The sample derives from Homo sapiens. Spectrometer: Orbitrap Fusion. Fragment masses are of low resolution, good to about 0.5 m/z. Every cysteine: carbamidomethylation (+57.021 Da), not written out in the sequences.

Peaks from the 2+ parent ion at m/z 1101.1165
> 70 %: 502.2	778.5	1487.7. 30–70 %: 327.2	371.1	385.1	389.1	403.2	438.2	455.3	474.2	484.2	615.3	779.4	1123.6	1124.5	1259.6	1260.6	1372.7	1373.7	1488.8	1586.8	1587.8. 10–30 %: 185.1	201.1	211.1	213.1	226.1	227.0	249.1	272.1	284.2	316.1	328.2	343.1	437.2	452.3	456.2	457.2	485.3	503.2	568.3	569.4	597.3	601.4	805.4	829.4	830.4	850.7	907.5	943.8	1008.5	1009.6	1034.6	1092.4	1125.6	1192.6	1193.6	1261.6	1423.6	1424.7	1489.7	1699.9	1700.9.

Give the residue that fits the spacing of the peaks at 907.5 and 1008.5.
The gap comes to 101.0. The residue that fits is threonine (T), residue mass 101.0.

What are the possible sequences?
* ISDSVLVDIK[Label:13C(6)15N(2)]DTEPLIQTAK[Label:13C(6)15N(2)] (prob. 0.99)

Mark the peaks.
y(7)	778.5
y(13)	1487.7
b(5)	502.2
y(13) 13C	1488.8
b(5)-H2O	484.2
y(11)	1259.6
y(4)	455.3
y(11) 13C	1260.6
y(7) 13C	779.4
y(10)	1123.6
y(3)	327.2
a(5)	474.2
y(14) 13C	1587.8
y(12)	1372.7
y(14)	1586.8
y(4)-NH3	438.2
b(6)	615.3
b(4)-H2O	385.1
b(4)	403.2
y(12) 13C	1373.7
y(10) 13C	1124.5
y(9)	1008.5
y(2)	226.1
y(5)	568.3
b(3)	316.1
y(4)-H2O	437.2
y(15)^2	850.7
y(9) 13C	1009.6
b(11)	1193.6
p-H2O^2	1092.4
b(13)	1423.6
b(5) 13C	503.2
b(8)	829.4
y(17)^2	943.8
b(13) 13C	1424.7
b(5)-H2O 13C	485.3
y(15)	1699.9
b(2)	201.1
b(6)-H2O	597.3
y(8)	907.5

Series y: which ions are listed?
y2, y3, y4, y5, y7, y8, y9, y10, y11, y12, y13, y14, y15 and y17.

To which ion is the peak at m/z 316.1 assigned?
Assignment for m/z 316.1: b(3), i.e. the first 3 residues (ISD), charge 1+.

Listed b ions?
b2, b3, b4, b5, b6, b8, b11 and b13.